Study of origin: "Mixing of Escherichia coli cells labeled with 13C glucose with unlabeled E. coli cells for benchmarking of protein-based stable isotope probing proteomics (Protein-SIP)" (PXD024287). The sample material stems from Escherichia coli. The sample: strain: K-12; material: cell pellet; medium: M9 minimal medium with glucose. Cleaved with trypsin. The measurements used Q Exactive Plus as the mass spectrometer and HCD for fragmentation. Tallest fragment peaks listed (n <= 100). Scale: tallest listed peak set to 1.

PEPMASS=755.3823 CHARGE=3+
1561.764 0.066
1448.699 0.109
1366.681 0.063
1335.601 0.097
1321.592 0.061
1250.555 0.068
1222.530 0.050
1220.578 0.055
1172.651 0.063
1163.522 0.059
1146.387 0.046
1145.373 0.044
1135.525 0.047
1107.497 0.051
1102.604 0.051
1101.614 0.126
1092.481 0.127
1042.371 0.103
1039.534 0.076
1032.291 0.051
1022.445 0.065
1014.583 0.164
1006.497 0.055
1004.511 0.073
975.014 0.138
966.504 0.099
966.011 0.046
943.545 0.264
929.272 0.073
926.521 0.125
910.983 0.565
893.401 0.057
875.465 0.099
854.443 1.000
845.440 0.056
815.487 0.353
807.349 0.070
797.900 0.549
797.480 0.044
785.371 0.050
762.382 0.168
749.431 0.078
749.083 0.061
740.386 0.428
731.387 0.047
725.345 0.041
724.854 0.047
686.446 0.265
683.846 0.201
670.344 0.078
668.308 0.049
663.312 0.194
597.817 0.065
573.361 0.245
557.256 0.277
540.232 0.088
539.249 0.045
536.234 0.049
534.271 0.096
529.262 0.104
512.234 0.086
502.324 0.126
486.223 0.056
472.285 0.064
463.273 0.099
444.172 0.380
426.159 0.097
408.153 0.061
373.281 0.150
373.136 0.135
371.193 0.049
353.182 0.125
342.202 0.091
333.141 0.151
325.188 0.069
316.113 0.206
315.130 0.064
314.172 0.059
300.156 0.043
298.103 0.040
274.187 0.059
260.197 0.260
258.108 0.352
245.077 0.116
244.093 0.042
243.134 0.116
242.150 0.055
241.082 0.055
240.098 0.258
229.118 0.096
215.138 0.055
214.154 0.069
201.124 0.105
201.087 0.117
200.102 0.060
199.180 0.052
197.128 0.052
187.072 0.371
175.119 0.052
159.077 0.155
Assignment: ADEQILDIGDASAQELAEILK + a sodium ion in place of a proton (+21.982 Da) (site open)
Certainty: probable
Protein: Phosphoglycerate kinase (pgk, Q8XD03)
Position in protein: 279-299
Marked peaks: y16 2+ 854.443, y17 2+ 910.983, y15 2+ 797.900, y14 2+ 740.386, b4 444.172, b2 187.072, y7 815.487, internal-EQ 258.108, b5 557.256, y6 686.446, y8 943.545, y2 260.197, internal-EQ-H2O 240.098, y5 573.361, b3 316.113, y13 2+ 683.846, y9 1014.583, a2 159.077, y3 373.281, y18 2+ 975.014, internal-DEQ 373.136, b10 1092.481, y10 1101.614, y4 502.324, y8-NH3 926.521, internal-EQI-H2O 353.182, internal-AE 201.087, internal-DE 245.077, internal-EL 243.134, internal-LD-CO 201.124, a5 529.262, y8-H2O 2+ 463.273, y18-NH3 2+ 966.504, b4-H2O 426.159, internal-LD 229.118, internal-ILD 342.202, b5-NH3 540.232, b6 670.344, y19 2+ 1039.534, internal-QI-CO 214.154, b12 1250.555, y13 1366.681, y11 1172.651, b13 1321.592, internal-AQ 200.102, b11 1163.522, internal-ELA 314.172, y16-H2O 2+ 845.440, internal-DEQI 486.223, internal-EL-CO 215.138, internal-QI 242.150, b7 785.371, internal-EQI 371.193, a11 1135.525, y14-H2O 2+ 731.387, y18-H2O 2+ 966.011, b5-H2O 539.249, y7-H2O 797.480, b3-H2O 298.103